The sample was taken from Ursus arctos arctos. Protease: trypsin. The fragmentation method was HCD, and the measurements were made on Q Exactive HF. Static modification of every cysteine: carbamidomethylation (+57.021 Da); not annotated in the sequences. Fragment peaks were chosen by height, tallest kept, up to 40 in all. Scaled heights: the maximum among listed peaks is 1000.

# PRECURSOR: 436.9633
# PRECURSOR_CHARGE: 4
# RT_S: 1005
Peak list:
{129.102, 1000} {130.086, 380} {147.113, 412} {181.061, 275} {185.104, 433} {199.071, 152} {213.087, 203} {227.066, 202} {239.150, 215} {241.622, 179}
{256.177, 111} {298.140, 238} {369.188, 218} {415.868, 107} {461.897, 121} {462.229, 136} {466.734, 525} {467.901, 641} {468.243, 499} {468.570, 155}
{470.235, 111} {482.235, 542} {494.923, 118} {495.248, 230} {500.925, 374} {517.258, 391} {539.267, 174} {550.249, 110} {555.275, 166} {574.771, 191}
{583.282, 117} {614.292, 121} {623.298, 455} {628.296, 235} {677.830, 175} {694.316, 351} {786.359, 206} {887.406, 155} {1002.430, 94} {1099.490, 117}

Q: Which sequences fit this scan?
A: EDVRPDTPRDECKK (high, 99%)

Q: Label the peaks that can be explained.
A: 147.113 -> y1, 466.734 -> y7^2, 517.258 -> y8^2, 574.771 -> y9^2, 623.298 -> y10^2, 415.868 -> y10^3, 467.901 -> y11^3, 500.925 -> y12^3, 539.267 -> y13^3, 129.102 -> y1-18, 130.086 -> y1-17, 614.292 -> y10-18^2, 227.066 -> b2-18, 482.235 -> b4-18, 241.622 -> b4-18^2, 694.316 -> b6-18, 213.087 -> int. PD, 256.177 -> int. VR, 369.188 -> int. RPD, 470.235 -> int. RPDT, 786.359 -> int. PRDECK

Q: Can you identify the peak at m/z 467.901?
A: m/z: 467.901 | Ion: y11^3 | Description: the last 11 residues (RPDTPRDECKK), charge 3+

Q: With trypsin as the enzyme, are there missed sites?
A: Missed cleavage count: 2; located after R9 and K13.

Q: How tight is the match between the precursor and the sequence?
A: The theoretical m/z is 436.9625, which gives an error of +1.8 ppm.

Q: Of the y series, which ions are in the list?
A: y1, y7, y8, y9, y10, y11, y12 and y13.